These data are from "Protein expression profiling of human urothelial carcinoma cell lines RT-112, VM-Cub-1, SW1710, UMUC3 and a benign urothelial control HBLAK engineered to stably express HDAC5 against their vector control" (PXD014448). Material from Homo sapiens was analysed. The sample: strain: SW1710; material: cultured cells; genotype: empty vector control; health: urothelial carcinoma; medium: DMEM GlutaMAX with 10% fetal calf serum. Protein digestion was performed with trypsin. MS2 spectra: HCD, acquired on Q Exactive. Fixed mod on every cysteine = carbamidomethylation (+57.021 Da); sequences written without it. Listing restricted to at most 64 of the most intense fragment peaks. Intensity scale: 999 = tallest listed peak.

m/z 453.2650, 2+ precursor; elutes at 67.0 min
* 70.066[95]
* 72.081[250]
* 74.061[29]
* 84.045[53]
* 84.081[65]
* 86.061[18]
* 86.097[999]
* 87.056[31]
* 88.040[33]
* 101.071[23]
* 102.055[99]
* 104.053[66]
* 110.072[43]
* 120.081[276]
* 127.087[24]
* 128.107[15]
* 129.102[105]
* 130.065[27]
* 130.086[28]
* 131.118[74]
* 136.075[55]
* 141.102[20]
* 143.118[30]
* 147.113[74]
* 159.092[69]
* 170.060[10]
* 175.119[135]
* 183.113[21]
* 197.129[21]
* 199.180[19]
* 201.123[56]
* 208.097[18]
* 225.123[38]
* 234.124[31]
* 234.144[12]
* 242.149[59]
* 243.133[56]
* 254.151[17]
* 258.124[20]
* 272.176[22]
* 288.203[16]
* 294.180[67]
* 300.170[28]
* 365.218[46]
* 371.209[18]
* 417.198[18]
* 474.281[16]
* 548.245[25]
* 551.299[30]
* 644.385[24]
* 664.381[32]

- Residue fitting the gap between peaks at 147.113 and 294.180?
  The residue matching the gap of 147.067 is phenylalanine (F), residue mass 147.068.

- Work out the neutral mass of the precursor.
  904.515 Da; that is (m/z − 1.00728) times 2.

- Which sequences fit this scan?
  1) LQLWAFK [99%]

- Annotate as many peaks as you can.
  84.045 is immonium Q-NH3, 84.081 is immonium K-NH3, 86.097 is immonium L/I, 101.071 is immonium Q, 120.081 is immonium F, 129.102 is y1-H2O, 130.086 is y1-NH3, 147.113 is y1, 159.092 is immonium W, 225.123 is b2-NH3, 242.149 is b2, 258.124 is int(WA), 272.176 is int(LW-CO), 294.180 is y2, 300.170 is int(LW), 365.218 is y3, 371.209 is int(LWA), 551.299 is y4, 664.381 is y5

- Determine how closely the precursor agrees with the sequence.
  Theoretical m/z 453.2658; mass error -1.8 ppm.

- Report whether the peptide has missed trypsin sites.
  Zero missed sites.